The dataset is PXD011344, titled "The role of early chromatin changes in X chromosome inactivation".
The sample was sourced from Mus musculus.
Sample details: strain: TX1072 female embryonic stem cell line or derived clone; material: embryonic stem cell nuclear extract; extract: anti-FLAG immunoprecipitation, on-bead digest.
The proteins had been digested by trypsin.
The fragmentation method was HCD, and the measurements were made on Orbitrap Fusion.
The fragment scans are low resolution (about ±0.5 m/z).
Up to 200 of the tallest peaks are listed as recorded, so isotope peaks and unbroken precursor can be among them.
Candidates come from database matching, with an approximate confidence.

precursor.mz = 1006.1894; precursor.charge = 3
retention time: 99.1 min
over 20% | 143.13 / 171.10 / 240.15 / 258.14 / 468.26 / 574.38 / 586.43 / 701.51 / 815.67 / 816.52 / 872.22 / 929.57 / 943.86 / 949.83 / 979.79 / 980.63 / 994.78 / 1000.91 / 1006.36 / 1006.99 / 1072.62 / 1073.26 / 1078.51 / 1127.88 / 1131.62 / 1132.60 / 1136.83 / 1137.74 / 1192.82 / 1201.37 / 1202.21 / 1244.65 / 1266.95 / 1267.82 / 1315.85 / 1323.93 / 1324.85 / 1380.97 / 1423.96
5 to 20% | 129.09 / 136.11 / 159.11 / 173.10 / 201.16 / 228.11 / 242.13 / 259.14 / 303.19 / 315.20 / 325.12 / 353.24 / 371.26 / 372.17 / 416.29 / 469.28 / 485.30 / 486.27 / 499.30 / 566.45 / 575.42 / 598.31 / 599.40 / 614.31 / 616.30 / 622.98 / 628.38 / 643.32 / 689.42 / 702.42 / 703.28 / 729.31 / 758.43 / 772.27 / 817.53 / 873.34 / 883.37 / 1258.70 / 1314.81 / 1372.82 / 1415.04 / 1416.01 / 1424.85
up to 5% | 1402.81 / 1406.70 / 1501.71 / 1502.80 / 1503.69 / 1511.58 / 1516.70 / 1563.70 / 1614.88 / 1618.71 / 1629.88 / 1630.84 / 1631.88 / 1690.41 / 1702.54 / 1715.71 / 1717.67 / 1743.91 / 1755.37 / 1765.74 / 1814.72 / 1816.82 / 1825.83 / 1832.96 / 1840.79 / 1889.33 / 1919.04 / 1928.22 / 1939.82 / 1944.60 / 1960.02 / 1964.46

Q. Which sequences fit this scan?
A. {"GISLNMEQWSQLKEQISDIDDAVRKL": "99%"}

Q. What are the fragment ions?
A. 143.13 = a2 | 159.11 = imm(W) | 171.10 = b2 | 240.15 = b3-H2O | 242.13 = y2-H2O | 258.14 = b3 | 353.24 = b4-H2O | 371.26 = b4 | 416.29 = y3 | 468.26 = b5-NH3 | 469.28 = b5-NH3 13C | 485.30 = b5 | 566.45 = y10²⁺ | 586.43 = y5 | 598.31 = b6-H2O | 616.30 = b6 | 622.98 = y11²⁺ | 701.51 = y6 | 702.42 = y6 13C | 758.43 = b13²⁺ or y19³⁺ | 815.67 = y14²⁺ | 816.52 = y7 | 817.53 = y7 13C | 872.22 = y15²⁺ | 929.57 = y8 | 949.83 = y24³⁺ | 979.79 = y17²⁺ | 1072.62 = y18²⁺ | 1131.62 = y10 | 1132.60 = y10 13C | 1136.83 = y19²⁺ | 1201.37 = y20²⁺ | 1244.65 = y11 | 1266.95 = y21²⁺ | 1314.81 = y22-H2O²⁺ | 1323.93 = y22²⁺ | 1372.82 = y12 | 1423.96 = y24²⁺ | 1501.71 = y13 | 1502.80 = y13 13C | 1629.88 = y14 | 1630.84 = y14 13C

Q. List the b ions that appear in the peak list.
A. b2, b3, b4, b5 and b6.

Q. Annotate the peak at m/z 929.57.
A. The ion observed at m/z 929.57 is y8. It represents the last 8 residues (IDDAVRKL), charge 1+.

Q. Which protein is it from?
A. Activated RNA polymerase II transcriptional coactivator p15 (Sub1, P11031), residues 102 to 127.

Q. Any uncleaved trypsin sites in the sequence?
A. Yes: after K13, R24 and K25 (3 in all).